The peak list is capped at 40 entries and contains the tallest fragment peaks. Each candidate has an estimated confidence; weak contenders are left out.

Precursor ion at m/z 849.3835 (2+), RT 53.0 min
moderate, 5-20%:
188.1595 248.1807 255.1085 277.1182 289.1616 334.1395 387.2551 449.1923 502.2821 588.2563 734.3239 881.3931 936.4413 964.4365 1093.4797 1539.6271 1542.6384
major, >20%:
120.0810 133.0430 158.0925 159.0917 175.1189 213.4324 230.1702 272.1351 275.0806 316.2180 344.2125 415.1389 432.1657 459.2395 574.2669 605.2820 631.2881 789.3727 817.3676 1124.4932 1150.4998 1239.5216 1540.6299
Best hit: (+229.16)-NDDGWFEGVC(+57.02)NR [0.99]
Monoisotopic mass: 1696.7467 Da
Matched intensity: 87%
Bond coverage: 11 of 11
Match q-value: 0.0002
Neutral mass: 1696.752 Da
Order taken from the database: none
Marked peaks: y1 (175.1189), y2 (289.1616), y3 (449.1923), y5 (605.2820), y6 (734.3239), y7 (881.3931), y9 (1124.4932), y10 (1239.5216), b1 (344.2125), b2 (459.2395), b3 (574.2669), b4 (631.2881), b5 (817.3676), b6 (964.4365), b7 (1093.4797), b8 (1150.4998), y1-NH3 (158.0925), y2-NH3 (272.1351), y3-NH3 (432.1657), y5-NH3 (588.2563), a1 (316.2180), a5 (789.3727), a6 (936.4413), int C(+57.02)N (275.0806), int FE (277.1182), int FEG (334.1395), imm(F) (120.0810), imm(C(cam)) (133.0430), imm(W) (159.0917), cleaved tag (230.1702)

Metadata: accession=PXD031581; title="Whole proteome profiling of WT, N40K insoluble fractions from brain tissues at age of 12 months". Sample: Mus musculus. The sample: run type: fraction series; material: hippocampus; time: 12 months of age; extract: RIPA-insoluble fraction (8 M urea, 2% SDS); tmt mix: wild type and N40K transgenic; fraction: 28. Protein digestion was performed with trypsin. Instrument: Q Exactive HF; fragmentation: HCD.